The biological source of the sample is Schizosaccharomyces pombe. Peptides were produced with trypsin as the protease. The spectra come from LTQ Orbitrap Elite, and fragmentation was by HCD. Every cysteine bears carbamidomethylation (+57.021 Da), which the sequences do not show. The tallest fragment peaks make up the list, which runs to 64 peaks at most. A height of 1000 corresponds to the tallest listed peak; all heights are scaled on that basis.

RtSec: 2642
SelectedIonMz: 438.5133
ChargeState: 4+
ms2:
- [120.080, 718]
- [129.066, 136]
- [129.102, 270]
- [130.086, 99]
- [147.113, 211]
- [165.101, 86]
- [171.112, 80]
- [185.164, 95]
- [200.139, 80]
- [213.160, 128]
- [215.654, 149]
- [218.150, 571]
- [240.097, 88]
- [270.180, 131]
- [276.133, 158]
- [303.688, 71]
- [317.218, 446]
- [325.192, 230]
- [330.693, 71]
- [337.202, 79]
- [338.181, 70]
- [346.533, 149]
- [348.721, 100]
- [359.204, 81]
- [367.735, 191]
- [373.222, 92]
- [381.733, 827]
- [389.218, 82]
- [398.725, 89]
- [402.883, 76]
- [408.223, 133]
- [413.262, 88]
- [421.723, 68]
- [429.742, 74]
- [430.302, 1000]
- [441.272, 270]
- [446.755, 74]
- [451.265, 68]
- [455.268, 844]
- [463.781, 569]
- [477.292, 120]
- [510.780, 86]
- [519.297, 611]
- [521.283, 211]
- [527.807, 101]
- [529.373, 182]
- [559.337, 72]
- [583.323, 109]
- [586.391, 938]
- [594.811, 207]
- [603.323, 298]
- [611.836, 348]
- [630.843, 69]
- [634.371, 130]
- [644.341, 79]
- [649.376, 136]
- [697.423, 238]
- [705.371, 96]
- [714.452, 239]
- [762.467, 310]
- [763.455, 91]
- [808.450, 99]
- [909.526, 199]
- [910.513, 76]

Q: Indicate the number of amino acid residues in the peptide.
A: Length: 16 residues.

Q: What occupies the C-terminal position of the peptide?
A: Lysine (K).

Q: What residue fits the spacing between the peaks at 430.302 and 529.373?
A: Here the gap is 99.071, a match for valine (V) with its residue mass of 99.068.

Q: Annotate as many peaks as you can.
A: 147.113: y1; 218.150: y2; 317.218: y3; 430.302: y4; 215.654: y4^2; 529.373: y5; 586.391: y6; 714.452: y7; 200.139: b2; 649.376: b6; 325.192: b6^2; 762.467: b7; 381.733: b7^2; 909.526: b8; 455.268: b8^2; 519.297: b9^2; 346.533: b9^3; 583.323: b10^2; 389.218: b10^3; 611.836: b11^2; 408.223: b11^3; 129.102: y1-18; 130.086: y1-17; 697.423: y7-17; 373.222: b7-17^2; 446.755: b8-17^2; 510.780: b9-17^2; 603.323: b11-17^2; 171.112: internal VA; 185.164: internal VL-28; 213.160: internal VL; 270.180: internal GVL; 276.133: internal FQ; 120.080: immonium F

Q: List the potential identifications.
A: KAIHQALFQQGVLVAK
Confidence in the match: 0.99

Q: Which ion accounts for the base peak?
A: For m/z 430.302, the assignment is y4: the last 4 residues (LVAK), charge 1+.